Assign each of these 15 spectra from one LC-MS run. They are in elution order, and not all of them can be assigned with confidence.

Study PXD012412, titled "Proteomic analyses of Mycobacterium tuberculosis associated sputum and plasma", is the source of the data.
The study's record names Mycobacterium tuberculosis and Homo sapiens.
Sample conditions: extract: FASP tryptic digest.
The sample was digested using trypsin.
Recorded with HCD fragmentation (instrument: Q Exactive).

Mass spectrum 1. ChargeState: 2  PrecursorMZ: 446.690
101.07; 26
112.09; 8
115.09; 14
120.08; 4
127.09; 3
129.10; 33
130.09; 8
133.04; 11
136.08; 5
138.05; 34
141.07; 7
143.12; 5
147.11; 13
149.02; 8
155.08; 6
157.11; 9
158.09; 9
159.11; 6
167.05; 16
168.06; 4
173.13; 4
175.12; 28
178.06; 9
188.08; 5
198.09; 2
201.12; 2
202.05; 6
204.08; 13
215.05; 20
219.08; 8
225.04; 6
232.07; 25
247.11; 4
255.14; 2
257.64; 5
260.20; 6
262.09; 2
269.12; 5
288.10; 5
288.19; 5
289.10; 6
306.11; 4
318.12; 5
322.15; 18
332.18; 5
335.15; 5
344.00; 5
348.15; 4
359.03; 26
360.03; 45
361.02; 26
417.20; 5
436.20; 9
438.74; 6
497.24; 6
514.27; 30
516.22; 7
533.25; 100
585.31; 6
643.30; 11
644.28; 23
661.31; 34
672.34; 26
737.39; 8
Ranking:
1. AC[+57.0215]QPTC[+57.0215]R, probability 99%
Molecular formula: C33H57N13O12S2
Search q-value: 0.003
Species: Homo sapiens
Neutral mass: 891.365 Da
Assignments:
imm(Q) 101.07
imm(R-NH3) 112.09
imm(C(cam)) 133.04
y1-H2O 157.11
y1-NH3 158.09
y1 175.12
a2 204.08
b2 232.07
y2-NH3 318.12
y5-H2O++ 322.15
y2 335.15
y3 436.20
y4-NH3 516.22
y4 533.25
y5-H2O 643.30
y5-NH3 644.28
y5 661.31

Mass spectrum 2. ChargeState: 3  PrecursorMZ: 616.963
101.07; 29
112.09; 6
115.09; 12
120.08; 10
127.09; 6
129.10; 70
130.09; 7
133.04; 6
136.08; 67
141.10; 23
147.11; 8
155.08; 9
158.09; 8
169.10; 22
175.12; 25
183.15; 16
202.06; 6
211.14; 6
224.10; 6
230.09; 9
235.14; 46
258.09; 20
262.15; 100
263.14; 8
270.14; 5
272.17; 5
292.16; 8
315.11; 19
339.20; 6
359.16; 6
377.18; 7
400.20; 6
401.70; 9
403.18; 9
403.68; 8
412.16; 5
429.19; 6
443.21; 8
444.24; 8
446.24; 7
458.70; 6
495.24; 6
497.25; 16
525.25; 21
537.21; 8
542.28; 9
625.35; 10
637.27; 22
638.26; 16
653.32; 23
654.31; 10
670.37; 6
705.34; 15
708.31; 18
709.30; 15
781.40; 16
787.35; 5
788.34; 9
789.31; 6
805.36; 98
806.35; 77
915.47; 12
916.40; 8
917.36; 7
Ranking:
1. VYKPC[+57.0215]GPIQPATC[+57.0215]N[+0.9840]SR, probability 99%
Molecular formula: C78H125N23O25S2
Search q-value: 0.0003
Species: Homo sapiens
Neutral mass: 1847.867 Da
Assignments:
imm(Q) 101.07
imm(R-NH3) 112.09
internal GP-CO 127.09
imm(C(cam)) 133.04
imm(Y) 136.08
internal PA-CO 141.10
internal GP 155.08
y1-NH3 158.09
internal PA 169.10
y1 175.12
internal PI-CO 183.15
internal PI 211.14
internal PC[+57.0215]-CO 230.09
a2 235.14
internal PC[+57.0215] 258.09
y2 262.15
b2 263.14
internal PAT 270.14
internal YK 292.16
internal PC[+57.0215]G 315.11
internal PIQ 339.20
y3-H2O 359.16
y3 377.18
b7++ 401.70
y7++ 403.68
internal PC[+57.0215]GP 412.16
internal KPC[+57.0215]G 443.21
y8-H2O++ 458.70
internal PC[+57.0215]GPI 525.25
y4 537.21
y5 638.26
b6 705.34
y6 709.30
y7-H2O 788.34
y7 806.35
b8 915.47
y8-H2O 916.40

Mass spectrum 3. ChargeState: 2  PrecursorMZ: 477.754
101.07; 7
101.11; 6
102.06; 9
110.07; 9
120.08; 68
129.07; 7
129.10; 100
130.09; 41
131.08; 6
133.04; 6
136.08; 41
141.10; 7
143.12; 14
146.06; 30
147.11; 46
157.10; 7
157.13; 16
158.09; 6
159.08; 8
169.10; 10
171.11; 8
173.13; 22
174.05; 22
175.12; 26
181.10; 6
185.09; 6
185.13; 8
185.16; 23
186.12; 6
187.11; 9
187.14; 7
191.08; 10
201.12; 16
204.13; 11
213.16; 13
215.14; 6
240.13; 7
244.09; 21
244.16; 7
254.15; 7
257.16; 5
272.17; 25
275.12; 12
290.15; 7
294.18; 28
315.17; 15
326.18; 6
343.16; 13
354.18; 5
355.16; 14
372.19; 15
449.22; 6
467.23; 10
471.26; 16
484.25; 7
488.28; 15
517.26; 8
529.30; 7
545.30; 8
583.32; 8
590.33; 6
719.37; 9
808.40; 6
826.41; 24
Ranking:
1. KGADVW[+3.9949]FK, probability 90%
Molecular formula: C45H67N11O12
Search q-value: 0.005
Species: Homo sapiens
Neutral mass: 953.493 Da
Assignments:
a1 101.11
imm(F) 120.08
y1-H2O 129.10
y1-NH3 130.09
y1 147.11
b2-NH3 169.10
b2 186.12
b3-NH3 240.13
internal GAD 244.09
b3 257.16
y2 294.18
internal GADV 343.16
b4-H2O 354.18
b4-NH3 355.16
b4 372.19
y3-NH3 467.23
b5 471.26
y3 484.25
y4 583.32
b7 808.40
y7 826.41

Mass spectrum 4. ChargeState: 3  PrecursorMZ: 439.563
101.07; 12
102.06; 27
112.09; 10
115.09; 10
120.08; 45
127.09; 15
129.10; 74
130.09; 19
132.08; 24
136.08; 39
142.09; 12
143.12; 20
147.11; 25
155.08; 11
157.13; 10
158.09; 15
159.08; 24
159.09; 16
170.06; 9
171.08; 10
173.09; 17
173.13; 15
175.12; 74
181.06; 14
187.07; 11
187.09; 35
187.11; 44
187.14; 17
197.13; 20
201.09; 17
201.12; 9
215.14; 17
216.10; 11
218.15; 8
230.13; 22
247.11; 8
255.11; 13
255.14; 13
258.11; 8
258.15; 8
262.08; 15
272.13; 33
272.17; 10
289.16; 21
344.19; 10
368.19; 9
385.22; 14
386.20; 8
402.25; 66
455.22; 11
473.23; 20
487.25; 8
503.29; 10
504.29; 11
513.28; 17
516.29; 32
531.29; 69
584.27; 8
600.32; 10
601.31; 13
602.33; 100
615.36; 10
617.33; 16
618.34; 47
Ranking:
1. NTKQ[+0.9840]EIAEINR, probability 60%
2. N[+0.9840]TKQEIAEINR, probability 40%
Positional isomers that this scan does not fully resolve.
Neutral mass: 1315.667 Da
Assignments, assuming the first:
imm(E) 102.06
imm(R-NH3) 112.09
y1-NH3 158.09
y1 175.12
b2 216.10
y2-NH3 272.13
y2 289.16
y3-NH3 385.22
y3 402.25
b4-H2O 455.22
b4 473.23
y8++ 487.25
y4-H2O 513.28
y4 531.29
b5-H2O 584.27

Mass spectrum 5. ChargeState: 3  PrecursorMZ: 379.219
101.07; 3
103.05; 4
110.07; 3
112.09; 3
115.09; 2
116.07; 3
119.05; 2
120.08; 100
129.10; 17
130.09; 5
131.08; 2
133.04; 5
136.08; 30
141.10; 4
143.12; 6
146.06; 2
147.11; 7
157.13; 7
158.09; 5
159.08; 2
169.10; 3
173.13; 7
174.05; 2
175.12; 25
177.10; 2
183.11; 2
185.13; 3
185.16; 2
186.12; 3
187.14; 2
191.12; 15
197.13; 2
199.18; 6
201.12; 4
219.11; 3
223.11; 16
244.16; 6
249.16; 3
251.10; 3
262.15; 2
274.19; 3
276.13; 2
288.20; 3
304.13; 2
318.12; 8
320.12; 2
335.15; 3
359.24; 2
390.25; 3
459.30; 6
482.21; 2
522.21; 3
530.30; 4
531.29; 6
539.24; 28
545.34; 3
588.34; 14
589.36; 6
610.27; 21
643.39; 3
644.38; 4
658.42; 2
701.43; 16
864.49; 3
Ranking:
1. LASYLEK[+57.0215]VR, probability 75%
Neutral mass: 1134.635 Da
Assignments:
imm(R-NH3) 112.09
imm(Y) 136.08
a2 157.13
y1-NH3 158.09
y1 175.12
b2 185.13
a3 244.16
y2 274.19
y3 459.30
b5-H2O 530.30
y4 588.34
y5 701.43
y6 864.49

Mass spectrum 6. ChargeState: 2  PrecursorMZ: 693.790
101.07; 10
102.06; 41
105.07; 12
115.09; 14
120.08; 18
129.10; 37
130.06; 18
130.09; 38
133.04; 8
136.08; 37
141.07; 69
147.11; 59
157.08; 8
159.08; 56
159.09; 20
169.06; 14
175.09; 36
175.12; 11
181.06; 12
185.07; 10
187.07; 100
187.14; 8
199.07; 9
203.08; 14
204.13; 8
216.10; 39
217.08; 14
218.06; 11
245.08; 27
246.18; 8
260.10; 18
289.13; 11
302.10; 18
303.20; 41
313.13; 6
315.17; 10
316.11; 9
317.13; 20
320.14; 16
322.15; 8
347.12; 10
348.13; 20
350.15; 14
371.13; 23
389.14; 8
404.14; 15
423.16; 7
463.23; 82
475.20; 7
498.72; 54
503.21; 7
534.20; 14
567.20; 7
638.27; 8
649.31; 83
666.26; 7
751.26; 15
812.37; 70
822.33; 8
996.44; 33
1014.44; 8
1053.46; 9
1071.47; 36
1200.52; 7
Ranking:
1. ADEGW[+15.9949]YWC[+57.0215]GVK, probability 90%
Molecular formula: C63H83N15O19S
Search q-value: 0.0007
Species: Homo sapiens
Neutral mass: 1385.565 Da
Assignments:
imm(E) 102.06
y1-H2O 129.10
y1-NH3 130.09
imm(C(cam)) 133.04
imm(Y) 136.08
y1 147.11
a2 159.08
imm(W) 159.09
b2-H2O 169.06
b2 187.07
internal DE-CO 217.08
internal C[+57.0215]G 218.06
internal DE 245.08
y2 246.18
internal GW[+15.9949] 260.10
internal DEG 302.10
y3 303.20
b3 316.11
internal C[+57.0215]GV 317.13
internal YW-CO 322.15
internal WC[+57.0215] 347.12
internal YW 350.15
internal EGW[+15.9949]-H2O 371.13
internal EGW[+15.9949] 389.14
internal WC[+57.0215]G 404.14
internal GW[+15.9949]Y 423.16
y4 463.23
internal WC[+57.0215]GV 503.21
internal YWC[+57.0215]G 567.20
y5 649.31
y6 812.37
y7 1014.44
y8 1071.47
y9 1200.52

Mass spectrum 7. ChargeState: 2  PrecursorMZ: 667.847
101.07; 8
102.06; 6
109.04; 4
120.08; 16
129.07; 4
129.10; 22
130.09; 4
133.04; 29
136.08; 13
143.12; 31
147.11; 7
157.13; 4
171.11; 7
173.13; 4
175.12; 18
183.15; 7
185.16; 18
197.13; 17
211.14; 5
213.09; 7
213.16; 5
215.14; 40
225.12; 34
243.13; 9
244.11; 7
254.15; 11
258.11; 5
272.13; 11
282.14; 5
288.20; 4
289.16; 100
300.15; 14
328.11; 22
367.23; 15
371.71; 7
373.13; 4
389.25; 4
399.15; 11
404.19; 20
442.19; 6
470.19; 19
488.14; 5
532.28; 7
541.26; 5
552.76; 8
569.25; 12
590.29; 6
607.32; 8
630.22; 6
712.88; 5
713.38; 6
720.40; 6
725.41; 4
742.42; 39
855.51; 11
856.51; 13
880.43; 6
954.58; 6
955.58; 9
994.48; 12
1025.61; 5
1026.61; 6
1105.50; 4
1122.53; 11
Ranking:
1. LVQNC[+57.0215]LW[+31.9898]TLR, probability 40%
Neutral mass: 1333.679 Da
Assignments:
imm(Q) 101.07
imm(C(cam)) 133.04
y1 175.12
a2 185.16
b2 213.16
y2 288.20
y3 389.25
y8-H2O++ 552.76
y4-NH3 590.29
y4 607.32
y5 720.40
y6 880.43
y7 994.48
y8-NH3 1105.50
y8 1122.53

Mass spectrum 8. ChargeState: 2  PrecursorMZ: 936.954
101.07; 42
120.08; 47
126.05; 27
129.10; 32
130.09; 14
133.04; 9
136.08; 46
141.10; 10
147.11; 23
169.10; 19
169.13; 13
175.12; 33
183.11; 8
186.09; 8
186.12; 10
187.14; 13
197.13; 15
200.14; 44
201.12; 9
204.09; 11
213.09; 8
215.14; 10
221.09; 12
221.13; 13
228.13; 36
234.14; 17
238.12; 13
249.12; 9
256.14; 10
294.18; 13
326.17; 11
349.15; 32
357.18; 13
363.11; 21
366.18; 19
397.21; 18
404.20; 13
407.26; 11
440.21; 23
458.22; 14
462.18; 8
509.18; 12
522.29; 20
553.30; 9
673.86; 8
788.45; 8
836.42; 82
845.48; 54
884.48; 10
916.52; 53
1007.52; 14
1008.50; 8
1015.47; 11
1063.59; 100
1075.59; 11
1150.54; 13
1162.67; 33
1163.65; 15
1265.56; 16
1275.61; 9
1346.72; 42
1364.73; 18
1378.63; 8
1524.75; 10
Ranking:
1. YGQC[+57.0215]W[+15.9949]VFAGTLNTALR, probability 75%
Neutral mass: 1871.893 Da
Assignments:
imm(Q) 101.07
imm(F) 120.08
imm(C(cam)) 133.04
imm(Y) 136.08
y1 175.12
b2 221.09
b3 349.15
internal C[+57.0215]W[+15.9949]V 462.18
b4 509.18
y12-H2O++ 673.86
y8 845.48
y9 916.52
y10 1063.59
y12-H2O 1346.72
y12 1364.73
y13 1524.75

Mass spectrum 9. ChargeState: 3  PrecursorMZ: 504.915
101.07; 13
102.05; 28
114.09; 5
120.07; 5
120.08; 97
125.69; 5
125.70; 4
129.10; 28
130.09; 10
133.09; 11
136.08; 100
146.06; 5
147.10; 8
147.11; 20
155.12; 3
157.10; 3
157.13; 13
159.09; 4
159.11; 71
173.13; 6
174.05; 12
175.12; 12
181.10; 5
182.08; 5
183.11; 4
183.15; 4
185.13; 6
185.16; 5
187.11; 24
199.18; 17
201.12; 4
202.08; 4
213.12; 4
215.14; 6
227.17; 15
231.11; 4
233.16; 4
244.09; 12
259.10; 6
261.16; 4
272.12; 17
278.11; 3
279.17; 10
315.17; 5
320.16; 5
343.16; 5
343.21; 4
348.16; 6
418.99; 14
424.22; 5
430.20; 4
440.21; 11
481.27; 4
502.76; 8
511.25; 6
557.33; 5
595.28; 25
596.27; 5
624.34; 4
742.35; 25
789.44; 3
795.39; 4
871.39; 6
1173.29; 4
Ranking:
1. SVVGDALEFGNSW[+3.9949]K, probability 40%
Neutral mass: 1511.723 Da
Assignments:
imm(E) 102.05
imm(F) 120.08
y1-H2O 129.10
y1-NH3 130.09
y1 147.11
imm(W) 159.09
a2 159.11
b2 187.11
internal GDA 244.09
internal GNS 259.10
internal VGD 272.12
y2-NH3 320.16
internal VGDA 343.16
y3 424.22
b5-H2O 440.21
b6-H2O 511.25
y5 595.28
y6 742.35
y7 871.39

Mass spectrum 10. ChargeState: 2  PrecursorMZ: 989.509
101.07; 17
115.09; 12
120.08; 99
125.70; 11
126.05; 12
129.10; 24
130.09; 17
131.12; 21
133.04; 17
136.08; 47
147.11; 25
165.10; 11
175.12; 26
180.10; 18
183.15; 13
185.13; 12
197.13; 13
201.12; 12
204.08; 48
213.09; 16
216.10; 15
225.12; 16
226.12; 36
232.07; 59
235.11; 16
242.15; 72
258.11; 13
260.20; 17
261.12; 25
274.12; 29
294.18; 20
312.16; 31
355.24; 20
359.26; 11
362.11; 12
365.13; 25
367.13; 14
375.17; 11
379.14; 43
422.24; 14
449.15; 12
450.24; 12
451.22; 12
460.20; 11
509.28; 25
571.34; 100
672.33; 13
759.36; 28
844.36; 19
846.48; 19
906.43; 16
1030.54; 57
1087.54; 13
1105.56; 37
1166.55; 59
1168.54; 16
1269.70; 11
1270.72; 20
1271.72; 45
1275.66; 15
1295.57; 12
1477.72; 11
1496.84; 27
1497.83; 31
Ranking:
1. IQLM[+15.9949]NSGIGW[+15.9949]FQPDVLK, probability 75%
Neutral mass: 1977.003 Da
Assignments:
imm(Q) 101.07
imm(F) 120.08
y1-H2O 129.10
y1-NH3 130.09
y1 147.11
b2-NH3 225.12
b2 242.15
y2 260.20
internal PDV 312.16
b3 355.24
y3 359.26
internal LM[+15.9949]N 375.17
y5 571.34
y7 846.48
y8-H2O 1030.54
y9 1105.56
y11 1275.66

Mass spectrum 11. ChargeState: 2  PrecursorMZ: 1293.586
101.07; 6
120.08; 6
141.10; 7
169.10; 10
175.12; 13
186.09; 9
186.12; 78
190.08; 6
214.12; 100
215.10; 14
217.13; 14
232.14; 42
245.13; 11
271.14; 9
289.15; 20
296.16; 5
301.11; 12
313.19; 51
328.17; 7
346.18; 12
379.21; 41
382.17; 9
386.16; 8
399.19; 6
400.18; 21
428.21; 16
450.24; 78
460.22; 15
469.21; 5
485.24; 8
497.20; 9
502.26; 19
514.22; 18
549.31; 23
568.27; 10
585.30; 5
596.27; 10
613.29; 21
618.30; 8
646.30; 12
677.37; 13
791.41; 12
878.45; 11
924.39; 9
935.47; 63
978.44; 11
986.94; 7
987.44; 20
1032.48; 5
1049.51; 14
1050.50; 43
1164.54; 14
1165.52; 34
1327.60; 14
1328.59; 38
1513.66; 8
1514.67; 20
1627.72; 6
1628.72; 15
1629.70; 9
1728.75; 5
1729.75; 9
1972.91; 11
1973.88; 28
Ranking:
1. NVVDGQPFTNWYDN[+0.9840]GSNQVAFGR, probability 95%
Molecular formula: C114H160N32O38
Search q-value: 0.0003
Neutral mass: 2585.157 Da
Assignments:
imm(Q) 101.07
imm(F) 120.08
y1 175.12
internal GQ 186.09
a2 186.12
b2 214.12
internal VD 215.10
internal PF-CO 217.13
y2 232.14
internal PF 245.13
b3-NH3 296.16
internal DGQ 301.11
b3 313.19
internal PFT-H2O 328.17
internal PFT 346.18
y3 379.21
internal VDGQ 400.18
b4 428.21
y4 450.24
internal PFTN 460.22
b5 485.24
y5 549.31
a6 585.30
b6-NH3 596.27
b6 613.29
internal PFTNW 646.30
y6 677.37
y7 791.41
y8 878.45
y9 935.47
y17-H2O++ 978.44
y17++ 987.44
y10-H2O 1032.48
y10 1050.50
y11 1165.52
y12 1328.59
y13 1514.67
y14 1628.72
y15 1729.75
y17 1973.88

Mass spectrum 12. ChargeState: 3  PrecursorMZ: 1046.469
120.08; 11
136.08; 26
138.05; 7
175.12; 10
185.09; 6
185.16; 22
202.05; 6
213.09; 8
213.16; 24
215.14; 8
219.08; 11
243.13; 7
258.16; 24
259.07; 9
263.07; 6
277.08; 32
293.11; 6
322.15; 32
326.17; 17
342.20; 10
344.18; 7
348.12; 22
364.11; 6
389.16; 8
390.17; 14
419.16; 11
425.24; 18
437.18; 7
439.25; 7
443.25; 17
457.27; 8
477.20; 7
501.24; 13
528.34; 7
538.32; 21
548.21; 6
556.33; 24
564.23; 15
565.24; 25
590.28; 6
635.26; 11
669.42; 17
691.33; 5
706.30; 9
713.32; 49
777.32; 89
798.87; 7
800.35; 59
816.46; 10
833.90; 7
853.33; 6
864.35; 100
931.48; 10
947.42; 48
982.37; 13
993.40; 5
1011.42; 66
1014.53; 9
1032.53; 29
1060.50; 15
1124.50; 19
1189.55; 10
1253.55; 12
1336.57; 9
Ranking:
1. VIETLLM[+15.9949]DTPSSYEAAM[+31.9898]ELFSPDQDMR, probability 30%
2. VIETLLM[+15.9949]DTPSSYEAAMELFSPDQDM[+31.9898]R, probability 5%
Positional isomers that this scan does not fully resolve.
Neutral mass: 3136.385 Da
Assignments, assuming the first:
imm(F) 120.08
imm(Y) 136.08
y1 175.12
a2 185.16
b2 213.16
internal IET-H2O 326.17
b3 342.20
internal IET 344.18
internal M[+15.9949]DT 364.11
b4-H2O 425.24
b4 443.25
internal IETL 457.27
internal LM[+15.9949]DT 477.20
a5 528.34
b5-H2O 538.32
b5 556.33
internal PSSYE 564.23
internal PSSYEA 635.26
b6 669.42
b7 816.46
b8 931.48
b9 1032.53

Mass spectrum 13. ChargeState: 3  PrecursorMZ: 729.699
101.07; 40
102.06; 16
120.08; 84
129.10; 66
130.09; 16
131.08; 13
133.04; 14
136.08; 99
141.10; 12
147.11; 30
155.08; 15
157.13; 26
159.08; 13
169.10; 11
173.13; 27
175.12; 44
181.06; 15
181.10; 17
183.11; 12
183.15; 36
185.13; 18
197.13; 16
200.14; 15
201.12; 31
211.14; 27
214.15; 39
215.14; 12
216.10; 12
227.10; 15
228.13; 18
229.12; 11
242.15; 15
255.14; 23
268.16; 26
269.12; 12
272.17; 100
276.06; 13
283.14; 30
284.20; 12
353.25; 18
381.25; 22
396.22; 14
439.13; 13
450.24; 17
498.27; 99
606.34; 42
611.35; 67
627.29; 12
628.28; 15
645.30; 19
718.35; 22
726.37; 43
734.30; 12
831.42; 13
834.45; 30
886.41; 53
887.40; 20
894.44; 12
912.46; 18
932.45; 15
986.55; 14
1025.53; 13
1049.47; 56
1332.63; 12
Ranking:
1. SAGW[+15.9949]NIPIGLLYC[+57.0215]DLPEPR, probability 70%
Neutral mass: 2186.075 Da
Assignments:
imm(E) 102.06
a2 131.08
imm(C(cam)) 133.04
imm(Y) 136.08
b2 159.08
y1 175.12
internal IP-CO 183.15
internal NI-CO 200.14
internal DL-CO 201.12
internal IP 211.14
b3 216.10
internal PE 227.10
internal NI 228.13
internal DL 229.12
y2-NH3 255.14
internal PIG 268.16
y2 272.17
internal C[+57.0215]D 276.06
internal IGL 284.20
internal IPIG 381.25
internal YC[+57.0215]D 439.13
y4 498.27
y5 611.35
b6-H2O 627.29
b6-NH3 628.28
b6 645.30
y6 726.37
y7 886.41
b9-H2O 894.44
b9 912.46
y8 1049.47

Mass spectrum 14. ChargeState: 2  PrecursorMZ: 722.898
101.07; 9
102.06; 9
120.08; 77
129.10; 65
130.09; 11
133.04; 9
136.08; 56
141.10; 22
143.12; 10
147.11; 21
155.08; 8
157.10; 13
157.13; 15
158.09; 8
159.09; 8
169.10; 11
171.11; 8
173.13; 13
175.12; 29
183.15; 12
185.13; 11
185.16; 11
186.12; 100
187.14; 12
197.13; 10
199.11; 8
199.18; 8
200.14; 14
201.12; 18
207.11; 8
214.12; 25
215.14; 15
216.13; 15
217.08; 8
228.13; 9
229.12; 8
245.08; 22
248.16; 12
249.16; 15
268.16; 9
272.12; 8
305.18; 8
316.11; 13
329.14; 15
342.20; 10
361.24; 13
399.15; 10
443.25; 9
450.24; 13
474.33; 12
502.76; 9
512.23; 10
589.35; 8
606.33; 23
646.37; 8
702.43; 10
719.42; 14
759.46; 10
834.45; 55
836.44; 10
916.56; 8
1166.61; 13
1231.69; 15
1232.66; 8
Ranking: no confident match
Neutral mass: 1443.781 Da

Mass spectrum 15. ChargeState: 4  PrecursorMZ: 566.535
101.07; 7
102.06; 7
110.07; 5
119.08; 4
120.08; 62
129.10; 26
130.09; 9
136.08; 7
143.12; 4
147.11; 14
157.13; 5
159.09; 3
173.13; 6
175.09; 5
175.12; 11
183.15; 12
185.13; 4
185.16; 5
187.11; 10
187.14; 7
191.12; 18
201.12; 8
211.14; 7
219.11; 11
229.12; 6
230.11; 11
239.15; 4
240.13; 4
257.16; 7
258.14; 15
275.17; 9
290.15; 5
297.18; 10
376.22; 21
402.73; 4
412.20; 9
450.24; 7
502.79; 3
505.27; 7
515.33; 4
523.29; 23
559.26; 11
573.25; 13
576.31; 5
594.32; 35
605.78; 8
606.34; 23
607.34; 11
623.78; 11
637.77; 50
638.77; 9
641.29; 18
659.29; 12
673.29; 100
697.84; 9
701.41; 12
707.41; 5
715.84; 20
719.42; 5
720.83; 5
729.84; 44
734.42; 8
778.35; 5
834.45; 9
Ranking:
1. EDVLNNKLSDALAM[+15.9949]VEETQK, probability 25%
Neutral mass: 2262.111 Da
Assignments:
imm(Q) 101.07
a1 102.06
y1-H2O 129.10
y1-NH3 130.09
y1 147.11
y2-H2O 257.16
y2-NH3 258.14
y2 275.17
y3 376.22